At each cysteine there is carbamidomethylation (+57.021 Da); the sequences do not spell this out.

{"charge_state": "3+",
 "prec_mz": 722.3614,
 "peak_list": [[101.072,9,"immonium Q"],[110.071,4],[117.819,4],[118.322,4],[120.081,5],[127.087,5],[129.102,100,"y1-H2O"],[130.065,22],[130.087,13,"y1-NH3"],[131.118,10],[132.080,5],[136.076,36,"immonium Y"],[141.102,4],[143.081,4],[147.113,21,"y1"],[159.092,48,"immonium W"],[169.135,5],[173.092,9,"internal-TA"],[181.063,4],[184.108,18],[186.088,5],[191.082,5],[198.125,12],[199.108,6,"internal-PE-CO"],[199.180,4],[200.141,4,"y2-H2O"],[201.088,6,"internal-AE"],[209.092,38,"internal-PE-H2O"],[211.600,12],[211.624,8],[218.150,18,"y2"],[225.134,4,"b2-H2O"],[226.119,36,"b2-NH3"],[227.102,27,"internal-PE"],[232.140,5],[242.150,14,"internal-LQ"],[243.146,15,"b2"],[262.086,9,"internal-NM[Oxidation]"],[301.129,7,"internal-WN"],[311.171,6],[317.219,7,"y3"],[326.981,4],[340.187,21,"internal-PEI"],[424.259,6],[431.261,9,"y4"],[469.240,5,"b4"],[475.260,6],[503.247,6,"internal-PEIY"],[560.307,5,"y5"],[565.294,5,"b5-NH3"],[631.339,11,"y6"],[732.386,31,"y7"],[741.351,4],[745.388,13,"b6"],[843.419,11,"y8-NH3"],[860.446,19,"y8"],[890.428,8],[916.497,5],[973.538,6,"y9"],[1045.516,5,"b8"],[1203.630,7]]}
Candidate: NKPEIYWNM[Oxidation]LQTAENVAK [almost certain, 99%]
Mods: oxidation on M9
Elemental formula: C96H149N25O30S
Monoisotopic mass: 2164.0623 Da
Error: +0.0 ppm
Share of listed intensity explained: 75%
Source protein: Acetyl-CoA C-acyltransferase (H16_A1528, Q0KBG1)
Location: 140-157
Taxon: Cupriavidus necator
Order taken from the database: N1-K2, P3-E4, I5-Y6, W7-N8

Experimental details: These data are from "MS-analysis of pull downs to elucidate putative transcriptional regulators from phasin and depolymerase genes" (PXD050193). The sample was taken from Cupriavidus necator H16. The proteins underwent trypsin digestion. Acquisition instrument: Q Exactive HF. Fragments with a clear isotope pattern were recalculated as singly charged ions.